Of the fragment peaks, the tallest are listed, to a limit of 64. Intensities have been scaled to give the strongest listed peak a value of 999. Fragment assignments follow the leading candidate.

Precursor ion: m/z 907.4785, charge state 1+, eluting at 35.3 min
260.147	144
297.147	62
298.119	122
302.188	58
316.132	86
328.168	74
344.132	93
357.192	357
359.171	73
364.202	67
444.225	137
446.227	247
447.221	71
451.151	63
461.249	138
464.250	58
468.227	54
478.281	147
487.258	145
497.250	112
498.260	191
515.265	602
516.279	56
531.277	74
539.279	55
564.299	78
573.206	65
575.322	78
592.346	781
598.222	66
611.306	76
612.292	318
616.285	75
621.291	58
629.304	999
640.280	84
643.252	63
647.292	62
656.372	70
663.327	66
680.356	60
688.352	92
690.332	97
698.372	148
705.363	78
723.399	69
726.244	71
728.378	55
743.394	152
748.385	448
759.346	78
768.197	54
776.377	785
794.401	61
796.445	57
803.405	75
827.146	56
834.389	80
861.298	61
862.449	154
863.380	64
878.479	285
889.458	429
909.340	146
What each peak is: y4 464.250, y5 592.346, b3 316.132, b4 444.225, b5 515.265, b6 629.304, b7 776.377, y4-NH3 447.221, y5-NH3 575.322, y7-NH3 803.405, b5-H2O 497.250, b7-NH3 759.346, a7 748.385, parent-H2O 889.458, internal MK 260.147, internal PMK 357.192, internal KANF 461.249
Sequences that fit:
#1 SPMKANFL (prob. 0.99)
Mods: none
Bonds covered: 5 of 7
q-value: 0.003
From protein: Protein transport protein Sec24A (SEC24A, O95486)
Location: 1059-1066
Taxon: Homo sapiens
Measured neutral mass: 906.471 Da
Order taken from the database: S1-M3

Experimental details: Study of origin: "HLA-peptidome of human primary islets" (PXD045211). The specimen is from Homo sapiens. Sample conditions: material: pancreatic islets; clinical group: non-diabetic donor; treatment: none (untreated); extract: HLA class I-bound peptides (W6/32 immunoprecipitation). Digestion: none; peptides measured without protease treatment. Spectra from timsTOF SCP.